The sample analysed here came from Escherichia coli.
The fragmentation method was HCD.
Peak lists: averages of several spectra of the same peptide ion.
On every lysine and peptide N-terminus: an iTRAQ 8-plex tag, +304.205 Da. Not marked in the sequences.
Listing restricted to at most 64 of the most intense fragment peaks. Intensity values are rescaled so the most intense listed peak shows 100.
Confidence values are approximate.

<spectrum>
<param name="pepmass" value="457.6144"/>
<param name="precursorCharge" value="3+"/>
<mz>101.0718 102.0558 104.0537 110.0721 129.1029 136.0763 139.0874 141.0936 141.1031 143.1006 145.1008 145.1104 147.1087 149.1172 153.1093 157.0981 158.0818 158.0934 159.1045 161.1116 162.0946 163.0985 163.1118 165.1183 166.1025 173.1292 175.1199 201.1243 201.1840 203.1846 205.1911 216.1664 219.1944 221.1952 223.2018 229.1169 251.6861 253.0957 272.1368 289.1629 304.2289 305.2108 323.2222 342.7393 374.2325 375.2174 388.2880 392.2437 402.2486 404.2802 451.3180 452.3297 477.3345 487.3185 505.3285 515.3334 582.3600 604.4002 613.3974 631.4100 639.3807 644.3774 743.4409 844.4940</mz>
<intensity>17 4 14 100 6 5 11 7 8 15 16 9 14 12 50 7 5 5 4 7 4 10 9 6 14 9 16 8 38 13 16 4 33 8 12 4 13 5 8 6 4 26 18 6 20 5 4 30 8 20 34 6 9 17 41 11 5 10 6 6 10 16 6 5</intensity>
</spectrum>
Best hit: SLVQGMK (high)
Share of listed intensity explained: 24%
Protein match: Dihydroorotate dehydrogenase (quinone) (pyrD, P0A7E1)
Protein positions: 252-258
Organism: Escherichia coli
Fragment matches: imm(Q) = 101.0718, imm(M) = 104.0537, intact tag = 305.2108, b1 = 392.2437, y1 = 451.3180, a2 = 477.3345, b2-H2O = 487.3185, b2 = 505.3285, y2 = 582.3600, b3 = 604.4002, y3 = 639.3807